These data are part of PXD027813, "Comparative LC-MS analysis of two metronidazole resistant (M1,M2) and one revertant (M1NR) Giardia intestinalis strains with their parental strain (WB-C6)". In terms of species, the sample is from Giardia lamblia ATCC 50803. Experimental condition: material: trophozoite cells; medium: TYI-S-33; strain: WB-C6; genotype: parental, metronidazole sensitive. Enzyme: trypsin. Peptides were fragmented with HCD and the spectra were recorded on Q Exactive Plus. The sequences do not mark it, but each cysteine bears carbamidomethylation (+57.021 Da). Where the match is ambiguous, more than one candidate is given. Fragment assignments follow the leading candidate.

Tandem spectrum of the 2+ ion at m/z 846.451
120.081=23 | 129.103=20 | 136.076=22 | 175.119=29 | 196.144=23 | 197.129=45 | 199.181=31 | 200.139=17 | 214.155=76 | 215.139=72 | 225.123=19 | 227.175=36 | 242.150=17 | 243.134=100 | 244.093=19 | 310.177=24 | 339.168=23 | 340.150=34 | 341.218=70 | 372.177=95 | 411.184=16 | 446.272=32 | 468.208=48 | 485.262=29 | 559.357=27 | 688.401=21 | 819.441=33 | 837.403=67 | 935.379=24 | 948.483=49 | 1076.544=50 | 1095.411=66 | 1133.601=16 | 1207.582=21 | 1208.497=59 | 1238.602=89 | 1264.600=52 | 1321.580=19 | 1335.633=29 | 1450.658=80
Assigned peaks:
* 175.12 = y1
* 1238.60 = y11
* 227.18 = b2
* 341.22 = b3
* 199.18 = a2
* 136.08 = imm. Y
Leading candidate: IINLPSSLDSQVSYR
Match confidence: 90%
Modified residues: none; Chemical formula: C74H122N20O25; Monoisotopic mass: 1690.8890 Da; Explained intensity: 17%; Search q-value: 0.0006; Neutral mass: 1690.887 Da; Order not fixed by the main ion series: P5-Y14
Another precursor seems to contribute: IEEIICSYEMDYK [z=2] - b2 243.13, y2 310.18, b3 372.18, b4 485.26, y7 935.38, y8 1095.41, y9 1208.50, y10 1321.58